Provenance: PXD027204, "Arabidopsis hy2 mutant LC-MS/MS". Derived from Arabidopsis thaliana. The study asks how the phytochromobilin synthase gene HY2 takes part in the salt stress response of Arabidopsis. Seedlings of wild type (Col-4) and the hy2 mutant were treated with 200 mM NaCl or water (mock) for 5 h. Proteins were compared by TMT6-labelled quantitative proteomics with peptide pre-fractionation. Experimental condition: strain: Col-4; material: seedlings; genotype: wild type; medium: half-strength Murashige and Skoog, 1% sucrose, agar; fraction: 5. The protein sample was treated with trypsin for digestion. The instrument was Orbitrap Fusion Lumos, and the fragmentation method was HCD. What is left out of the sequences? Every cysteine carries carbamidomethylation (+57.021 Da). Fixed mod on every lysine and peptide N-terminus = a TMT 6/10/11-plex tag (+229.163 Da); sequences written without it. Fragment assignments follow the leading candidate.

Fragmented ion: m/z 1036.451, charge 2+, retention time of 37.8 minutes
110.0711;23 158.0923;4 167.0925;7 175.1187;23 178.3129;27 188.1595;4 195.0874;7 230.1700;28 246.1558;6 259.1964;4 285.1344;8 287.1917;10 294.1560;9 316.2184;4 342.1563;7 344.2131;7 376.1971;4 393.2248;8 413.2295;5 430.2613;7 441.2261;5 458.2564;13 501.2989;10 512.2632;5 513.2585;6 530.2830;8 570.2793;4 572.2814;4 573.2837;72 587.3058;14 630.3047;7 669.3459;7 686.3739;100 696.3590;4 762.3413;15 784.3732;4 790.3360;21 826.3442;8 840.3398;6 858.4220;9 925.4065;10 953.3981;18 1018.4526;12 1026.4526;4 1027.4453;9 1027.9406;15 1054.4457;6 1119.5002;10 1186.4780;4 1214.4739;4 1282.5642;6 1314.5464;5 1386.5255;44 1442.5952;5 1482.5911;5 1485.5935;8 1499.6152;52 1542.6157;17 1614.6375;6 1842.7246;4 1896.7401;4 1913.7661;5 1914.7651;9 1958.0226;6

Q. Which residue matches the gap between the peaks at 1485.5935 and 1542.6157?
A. Delta = 57.0222; match: glycine (G) (residue mass 57.0215).

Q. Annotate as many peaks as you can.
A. 686.37: y6; 573.28: b4; 1499.62: y13; 1386.53: b11; 230.17: cleaved tag; 175.12: y1; 110.07: Imm-H; 790.34: b6; 953.40: b7; 1542.62: b13; 762.34: a6; 1027.94: precursor-NH3^2; 587.31: y5; 458.26: b3; 1018.45: y9; 287.19: b1; 925.41: a7; 1119.50: y10; 294.16: int(VGH); 858.42: y8; 1027.45: precursor-H2O^2; 1485.59: b12; 530.28: y4; 285.13: int(HF); 393.22: y3; 630.30: b5; 669.35: y6-NH3; 342.16: int(GHF); 344.21: b2; 167.09: int(GH-CO); 195.09: int(GH); 430.26: a3; 1054.45: b8; 246.16: y2; 513.26: y4-NH3; 840.34: b14^2; 1614.64: y14; 1282.56: y11; 1482.59: y13-NH3; 1442.60: y12; 441.23: b3-NH3; 1026.45: a8; 259.20: a1; 316.22: a2; 1186.48: a9; 1214.47: b9; 784.37: y7-NH3; 376.20: y3-NH3; 158.09: y1-NH3; 570.28: y5-NH3

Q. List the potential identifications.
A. GGNDGCYTCGDVGHFAR (99%)

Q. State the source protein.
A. Cold shock protein 1 (CSP1, O65639), residues 195 to 211 (shared; other genes: 4).

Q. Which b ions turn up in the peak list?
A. b1, b2, b3, b4, b5, b6, b7, b8, b9, b11, b12, b13 and b14.

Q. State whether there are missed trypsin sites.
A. None.

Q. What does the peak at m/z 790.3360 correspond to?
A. m/z 790.3360 corresponds to b6, i.e. the first 6 residues (GGNDGC), charge 1+.